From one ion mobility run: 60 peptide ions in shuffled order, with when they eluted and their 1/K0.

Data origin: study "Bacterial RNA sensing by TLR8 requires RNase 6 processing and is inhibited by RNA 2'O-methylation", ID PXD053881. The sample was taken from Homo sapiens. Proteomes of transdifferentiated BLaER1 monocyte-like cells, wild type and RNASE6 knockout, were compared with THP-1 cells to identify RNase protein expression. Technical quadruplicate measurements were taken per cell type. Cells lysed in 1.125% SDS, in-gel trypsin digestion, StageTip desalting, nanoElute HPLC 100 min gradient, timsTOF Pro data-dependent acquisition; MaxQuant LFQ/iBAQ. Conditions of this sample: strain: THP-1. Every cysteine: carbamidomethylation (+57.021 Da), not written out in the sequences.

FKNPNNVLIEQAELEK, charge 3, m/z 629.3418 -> 1/K0 0.853, RT 51.2 min
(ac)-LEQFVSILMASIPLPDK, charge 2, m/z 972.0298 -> 1/K0 1.231, RT 95.5 min
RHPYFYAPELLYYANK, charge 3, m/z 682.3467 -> 1/K0 0.930, RT 67.6 min
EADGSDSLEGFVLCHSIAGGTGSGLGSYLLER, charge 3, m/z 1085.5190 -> 1/K0 1.058, RT 87.5 min
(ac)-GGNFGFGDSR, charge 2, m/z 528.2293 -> 1/K0 0.847, RT 32.4 min
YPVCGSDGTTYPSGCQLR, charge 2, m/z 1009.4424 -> 1/K0 1.124, RT 39.2 min
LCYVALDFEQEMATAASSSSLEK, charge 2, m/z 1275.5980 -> 1/K0 1.324, RT 86.6 min
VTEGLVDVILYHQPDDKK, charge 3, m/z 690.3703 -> 1/K0 0.933, RT 65.8 min
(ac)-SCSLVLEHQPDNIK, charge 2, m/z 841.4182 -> 1/K0 1.065, RT 41.7 min
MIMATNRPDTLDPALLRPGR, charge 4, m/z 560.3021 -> 1/K0 0.890, RT 59.4 min
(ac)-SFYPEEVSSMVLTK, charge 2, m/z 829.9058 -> 1/K0 1.035, RT 83.7 min
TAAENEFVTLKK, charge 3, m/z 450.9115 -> 1/K0 0.715, RT 26.8 min
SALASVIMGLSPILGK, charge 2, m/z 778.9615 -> 1/K0 1.046, RT 90.8 min
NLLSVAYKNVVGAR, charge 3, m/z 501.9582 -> 1/K0 0.806, RT 66.0 min
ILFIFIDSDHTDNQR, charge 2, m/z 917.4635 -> 1/K0 1.159, RT 75.1 min
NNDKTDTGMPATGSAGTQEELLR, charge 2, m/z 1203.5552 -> 1/K0 1.254, RT 39.3 min
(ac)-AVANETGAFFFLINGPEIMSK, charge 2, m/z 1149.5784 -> 1/K0 1.271, RT 93.8 min
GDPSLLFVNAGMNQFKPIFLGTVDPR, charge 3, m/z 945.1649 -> 1/K0 1.029, RT 90.4 min
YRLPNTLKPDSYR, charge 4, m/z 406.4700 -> 1/K0 0.758, RT 34.3 min
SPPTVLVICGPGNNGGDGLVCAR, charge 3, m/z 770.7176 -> 1/K0 0.958, RT 70.2 min
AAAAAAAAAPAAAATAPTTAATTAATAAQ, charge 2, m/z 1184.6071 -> 1/K0 1.350, RT 57.0 min
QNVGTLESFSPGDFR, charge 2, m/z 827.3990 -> 1/K0 1.040, RT 66.7 min
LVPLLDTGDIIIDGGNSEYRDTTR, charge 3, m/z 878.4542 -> 1/K0 0.970, RT 80.7 min
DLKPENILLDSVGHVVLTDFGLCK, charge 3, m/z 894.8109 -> 1/K0 0.993, RT 93.4 min
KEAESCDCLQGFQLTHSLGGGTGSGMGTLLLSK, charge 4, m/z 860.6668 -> 1/K0 1.093, RT 74.7 min
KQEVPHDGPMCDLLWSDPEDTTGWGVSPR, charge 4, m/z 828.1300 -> 1/K0 0.916, RT 76.4 min
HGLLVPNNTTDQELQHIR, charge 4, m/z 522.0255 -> 1/K0 0.846, RT 44.1 min
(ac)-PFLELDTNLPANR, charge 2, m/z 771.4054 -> 1/K0 1.029, RT 79.3 min
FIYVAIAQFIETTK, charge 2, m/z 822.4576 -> 1/K0 1.137, RT 89.4 min
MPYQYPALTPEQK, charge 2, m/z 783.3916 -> 1/K0 1.005, RT 50.4 min
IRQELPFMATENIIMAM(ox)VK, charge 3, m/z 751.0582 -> 1/K0 0.916, RT 88.6 min
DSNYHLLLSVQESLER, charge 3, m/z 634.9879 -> 1/K0 0.840, RT 76.2 min
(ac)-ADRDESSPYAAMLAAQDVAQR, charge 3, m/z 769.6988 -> 1/K0 1.021, RT 67.1 min
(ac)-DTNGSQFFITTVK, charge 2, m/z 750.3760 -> 1/K0 0.999, RT 72.4 min
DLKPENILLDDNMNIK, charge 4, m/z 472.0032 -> 1/K0 0.760, RT 50.5 min
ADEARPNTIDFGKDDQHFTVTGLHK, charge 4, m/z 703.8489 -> 1/K0 0.924, RT 45.6 min
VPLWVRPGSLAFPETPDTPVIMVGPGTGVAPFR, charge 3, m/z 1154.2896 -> 1/K0 1.081, RT 89.3 min
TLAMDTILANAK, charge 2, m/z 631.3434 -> 1/K0 0.937, RT 65.2 min
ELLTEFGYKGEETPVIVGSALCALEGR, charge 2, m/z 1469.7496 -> 1/K0 1.465, RT 88.8 min
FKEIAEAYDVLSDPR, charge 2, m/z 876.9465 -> 1/K0 1.127, RT 64.2 min
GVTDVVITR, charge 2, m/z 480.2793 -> 1/K0 0.806, RT 32.8 min
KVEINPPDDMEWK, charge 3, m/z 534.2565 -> 1/K0 0.751, RT 50.4 min
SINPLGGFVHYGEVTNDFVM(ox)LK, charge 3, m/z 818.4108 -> 1/K0 0.975, RT 84.1 min
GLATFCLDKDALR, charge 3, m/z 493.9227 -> 1/K0 0.778, RT 57.1 min
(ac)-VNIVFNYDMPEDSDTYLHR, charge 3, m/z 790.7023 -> 1/K0 0.968, RT 81.4 min
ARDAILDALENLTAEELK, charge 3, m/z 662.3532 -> 1/K0 0.885, RT 89.2 min
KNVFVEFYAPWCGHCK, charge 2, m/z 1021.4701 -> 1/K0 1.159, RT 66.3 min
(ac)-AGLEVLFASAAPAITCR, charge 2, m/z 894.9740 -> 1/K0 1.179, RT 95.3 min
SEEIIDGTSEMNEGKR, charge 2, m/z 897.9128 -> 1/K0 1.125, RT 26.1 min
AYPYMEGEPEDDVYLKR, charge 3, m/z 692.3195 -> 1/K0 0.909, RT 53.9 min
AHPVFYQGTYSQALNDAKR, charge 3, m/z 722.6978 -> 1/K0 0.993, RT 41.5 min
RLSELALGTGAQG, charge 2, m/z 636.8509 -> 1/K0 0.929, RT 39.3 min
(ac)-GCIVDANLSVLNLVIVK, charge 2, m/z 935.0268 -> 1/K0 1.154, RT 92.5 min
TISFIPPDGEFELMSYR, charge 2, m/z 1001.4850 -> 1/K0 1.165, RT 87.1 min
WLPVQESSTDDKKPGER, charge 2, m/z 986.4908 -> 1/K0 1.130, RT 23.3 min
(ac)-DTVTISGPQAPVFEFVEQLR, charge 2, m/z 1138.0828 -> 1/K0 1.224, RT 94.9 min
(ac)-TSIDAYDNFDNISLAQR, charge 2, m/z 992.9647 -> 1/K0 1.136, RT 76.9 min
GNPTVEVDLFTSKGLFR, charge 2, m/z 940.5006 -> 1/K0 1.185, RT 77.0 min
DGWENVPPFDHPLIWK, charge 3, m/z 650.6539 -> 1/K0 0.906, RT 82.9 min
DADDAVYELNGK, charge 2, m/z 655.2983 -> 1/K0 0.922, RT 37.8 min